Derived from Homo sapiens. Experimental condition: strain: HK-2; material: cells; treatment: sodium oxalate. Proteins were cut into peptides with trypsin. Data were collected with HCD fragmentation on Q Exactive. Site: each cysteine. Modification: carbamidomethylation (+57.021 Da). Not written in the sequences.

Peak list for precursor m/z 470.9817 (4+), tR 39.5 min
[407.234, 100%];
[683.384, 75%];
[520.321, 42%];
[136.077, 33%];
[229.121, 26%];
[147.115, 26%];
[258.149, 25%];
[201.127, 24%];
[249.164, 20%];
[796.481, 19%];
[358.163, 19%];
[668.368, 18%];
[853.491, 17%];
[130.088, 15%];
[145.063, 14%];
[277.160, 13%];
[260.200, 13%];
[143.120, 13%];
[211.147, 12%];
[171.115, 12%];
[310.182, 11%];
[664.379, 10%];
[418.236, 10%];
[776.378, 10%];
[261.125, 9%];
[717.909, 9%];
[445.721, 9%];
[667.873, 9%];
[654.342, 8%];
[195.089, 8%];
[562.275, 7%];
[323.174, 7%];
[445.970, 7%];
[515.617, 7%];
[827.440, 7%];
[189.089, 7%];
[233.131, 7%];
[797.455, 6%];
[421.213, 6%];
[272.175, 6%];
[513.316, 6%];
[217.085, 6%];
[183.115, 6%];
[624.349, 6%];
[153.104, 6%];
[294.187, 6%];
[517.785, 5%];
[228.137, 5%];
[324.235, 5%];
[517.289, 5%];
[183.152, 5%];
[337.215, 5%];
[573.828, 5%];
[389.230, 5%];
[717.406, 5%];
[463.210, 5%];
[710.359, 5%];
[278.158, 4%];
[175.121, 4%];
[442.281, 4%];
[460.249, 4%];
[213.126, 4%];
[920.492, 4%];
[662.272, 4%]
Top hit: TPMDEALHFGHHDVFK 80%
Measured neutral mass: 1879.898 Da
Peaks accounted for: 130.088: y1-NH3+, 147.115: y1+, 171.115: a2+, 277.160: y2-NH3+, 294.187: y2+, 323.174: y5++, 562.275: y9++, 654.342: y11++, 776.378: y13++